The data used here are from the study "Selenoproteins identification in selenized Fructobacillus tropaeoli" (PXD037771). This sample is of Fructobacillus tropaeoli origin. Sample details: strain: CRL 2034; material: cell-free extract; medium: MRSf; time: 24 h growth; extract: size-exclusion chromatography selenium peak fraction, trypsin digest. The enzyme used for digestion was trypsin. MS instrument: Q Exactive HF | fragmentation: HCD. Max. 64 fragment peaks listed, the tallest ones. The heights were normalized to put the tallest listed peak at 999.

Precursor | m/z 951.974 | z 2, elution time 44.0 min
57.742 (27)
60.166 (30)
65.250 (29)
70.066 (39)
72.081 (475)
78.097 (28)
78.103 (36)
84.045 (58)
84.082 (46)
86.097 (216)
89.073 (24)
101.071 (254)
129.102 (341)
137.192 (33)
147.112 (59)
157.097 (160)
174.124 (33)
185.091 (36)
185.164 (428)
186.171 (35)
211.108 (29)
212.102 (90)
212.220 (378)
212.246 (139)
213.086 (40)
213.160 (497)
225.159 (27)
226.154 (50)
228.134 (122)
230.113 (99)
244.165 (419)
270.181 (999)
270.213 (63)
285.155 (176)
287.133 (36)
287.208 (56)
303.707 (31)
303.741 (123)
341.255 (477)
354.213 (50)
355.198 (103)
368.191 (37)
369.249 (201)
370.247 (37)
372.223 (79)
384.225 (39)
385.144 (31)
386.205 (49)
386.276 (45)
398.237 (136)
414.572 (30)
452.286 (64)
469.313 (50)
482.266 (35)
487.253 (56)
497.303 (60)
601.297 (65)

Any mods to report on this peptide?
Modifications to report: none.

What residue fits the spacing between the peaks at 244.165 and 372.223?
The gap amounts to 128.058; the matching residue is glutamine (Q) at residue mass 128.059.

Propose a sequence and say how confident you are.
- VLGVQTGSSGESSLNDQPK	firm

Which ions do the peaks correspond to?
imm P 70.066; imm V 72.081; imm E-H2O 84.045; imm K-NH3 84.082; imm L/I 86.097; imm Q 101.071; y1-H2O 129.102; y1 147.112; int(GV) 157.097; a2 185.164; int(QT-H2O) 212.102; b2 213.160; y2-H2O 226.154; int(VQ) 228.134; int(QT) 230.113; y2 244.165; b3 270.181; int(GVQ) 285.155; int(QTG) 287.133; a4 341.255; y3-H2O 354.213; y3-NH3 355.198; b4 369.249; y3 372.223; int(GVQT) 386.205; int(LGVQ) 398.237; a5 469.313; y4 487.253; b5 497.303; y5 601.297

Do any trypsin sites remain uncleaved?
The peptide contains none.